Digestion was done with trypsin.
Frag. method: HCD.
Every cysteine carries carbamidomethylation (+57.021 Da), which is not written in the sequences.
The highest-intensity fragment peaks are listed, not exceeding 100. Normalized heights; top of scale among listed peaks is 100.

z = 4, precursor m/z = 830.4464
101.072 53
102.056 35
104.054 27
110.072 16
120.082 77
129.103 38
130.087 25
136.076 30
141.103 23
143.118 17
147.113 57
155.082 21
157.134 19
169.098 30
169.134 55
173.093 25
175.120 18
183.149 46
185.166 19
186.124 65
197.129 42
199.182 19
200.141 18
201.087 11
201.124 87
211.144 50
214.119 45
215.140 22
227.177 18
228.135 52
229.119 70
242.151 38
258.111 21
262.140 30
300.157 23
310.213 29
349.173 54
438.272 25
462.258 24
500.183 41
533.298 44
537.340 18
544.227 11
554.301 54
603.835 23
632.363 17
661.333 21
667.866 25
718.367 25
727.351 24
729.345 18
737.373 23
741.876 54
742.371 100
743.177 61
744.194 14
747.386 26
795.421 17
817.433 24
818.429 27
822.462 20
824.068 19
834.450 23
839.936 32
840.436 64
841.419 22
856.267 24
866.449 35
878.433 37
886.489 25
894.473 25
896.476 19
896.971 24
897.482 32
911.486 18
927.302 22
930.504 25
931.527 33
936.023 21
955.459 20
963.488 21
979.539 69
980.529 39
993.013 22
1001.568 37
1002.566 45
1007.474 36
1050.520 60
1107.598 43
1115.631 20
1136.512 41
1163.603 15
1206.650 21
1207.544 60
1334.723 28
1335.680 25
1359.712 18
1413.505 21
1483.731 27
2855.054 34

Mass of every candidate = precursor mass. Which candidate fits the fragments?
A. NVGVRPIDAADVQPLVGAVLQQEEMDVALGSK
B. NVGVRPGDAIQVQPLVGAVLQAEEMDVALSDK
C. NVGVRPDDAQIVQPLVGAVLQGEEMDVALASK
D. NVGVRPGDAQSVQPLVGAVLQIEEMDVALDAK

B.

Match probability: 0.99
Labelled peaks: [(147.113, "y(1) +K"), (262.140, "y(2) +D"), (349.173, "y(3) +S"), (462.258, "y(4) +L"), (533.298, "y(5) +A"), (632.363, "y(6) +V"), (747.386, "y(7) +D"), (878.433, "y(8) +M"), (1007.474, "y(9) +E"), (1136.512, "y(10) +E"), (1207.544, "y(11) +A"), (993.013, "y(19)++"), (214.119, "b(2) +NV"), (795.421, "b(8)"), (866.449, "b(9) +A"), (979.539, "b(10) +I"), (1107.598, "b(11) +Q"), (554.301, "b(11)++"), (1206.650, "b(12) +V"), (603.835, "b(12)++"), (1334.723, "b(13) +Q"), (667.866, "b(13)++"), (822.462, "b(16)++ +PLV"), (886.489, "b(18)++ +GA"), (936.023, "b(19)++ +V"), (129.103, "y(1)-H2O"), (130.087, "y(1)-NH3"), (1335.680, "b(26)-NH3++"), (186.124, "a(2)"), (228.135, "internal VGA"), (300.157, "internal DAI"), (310.213, "internal PLV"), (438.272, "internal VQPL"), (537.340, "internal PLVGAV"), (101.072, "Q immonium"), (102.056, "E immonium"), (104.054, "M immonium")]